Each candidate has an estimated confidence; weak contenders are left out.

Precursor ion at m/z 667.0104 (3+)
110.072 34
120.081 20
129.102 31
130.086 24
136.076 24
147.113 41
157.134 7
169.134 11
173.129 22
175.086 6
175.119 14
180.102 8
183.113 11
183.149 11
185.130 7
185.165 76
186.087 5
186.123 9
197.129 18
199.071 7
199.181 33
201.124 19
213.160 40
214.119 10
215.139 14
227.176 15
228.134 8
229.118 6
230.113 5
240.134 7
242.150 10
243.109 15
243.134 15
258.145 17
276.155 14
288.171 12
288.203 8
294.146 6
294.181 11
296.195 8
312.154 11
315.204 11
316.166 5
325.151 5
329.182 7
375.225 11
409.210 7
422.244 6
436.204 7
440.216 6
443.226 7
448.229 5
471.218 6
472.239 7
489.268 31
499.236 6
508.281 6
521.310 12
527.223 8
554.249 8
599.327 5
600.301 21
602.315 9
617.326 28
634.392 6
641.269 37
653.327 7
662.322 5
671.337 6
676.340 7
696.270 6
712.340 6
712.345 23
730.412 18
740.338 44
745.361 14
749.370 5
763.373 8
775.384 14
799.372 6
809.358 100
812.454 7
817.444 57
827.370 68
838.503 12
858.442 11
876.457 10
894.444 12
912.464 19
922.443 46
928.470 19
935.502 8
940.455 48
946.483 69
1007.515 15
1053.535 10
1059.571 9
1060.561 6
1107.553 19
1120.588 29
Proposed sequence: IM[Oxidation]EHNVSLIESLQNVEK - 98%
Error: +0.1 ppm
Bond coverage: 13 of 16
Observed mass: 1998.009 Da
Stretches of unproven order: I1-H4
Peaks accounted for: 147.113 y1, 276.155 y2, 375.225 y3, 489.268 y4, 617.326 y5, 730.412 y6, 817.444 y7, 946.483 y8, 1059.571 y9, 527.223 b4, 641.269 b5, 740.338 b6, 827.370 b7, 940.455 b8, 1053.535 b9, 129.102 y1-H2O, 130.086 y1-NH3, 258.145 y2-H2O, 472.239 y4-NH3, 600.301 y5-NH3, 928.470 y8-H2O, 197.129 b2-CH4SO, 676.340 b6-CH4SO, 763.373 b7-CH4SO, 809.358 b7-H2O, 876.457 b8-CH4SO, 922.443 b8-H2O, 499.236 a4, 712.345 a6, 799.372 a7, 912.464 a8, 173.129 internal SL-CO, 183.113 internal SL-H2O, 186.123 internal NV-CO, 199.181 internal LI-CO, 201.124 internal SL, 214.119 internal NV, 215.139 internal IE-CO, 227.176 internal LI, 229.118 internal VE, 242.150 internal LQ, 243.109 internal QN, 243.134 internal IE, 329.182 internal SLQ, 443.226 internal SLQN, 471.218 internal QNVE, 110.072 immonium H

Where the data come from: Organisms in this study: Spodoptera frugiperda and Trichoplusia ni. Sample details: strain: Sf21; material: cells; extract: tryptic peptides, high pH reversed-phase prefractionated; method: MaxQuant Andromeda peak list, HCD FTMS. Digestion: trypsin. Fragment m/z values are singly charged equivalents where a charge could be assigned, and as recorded otherwise.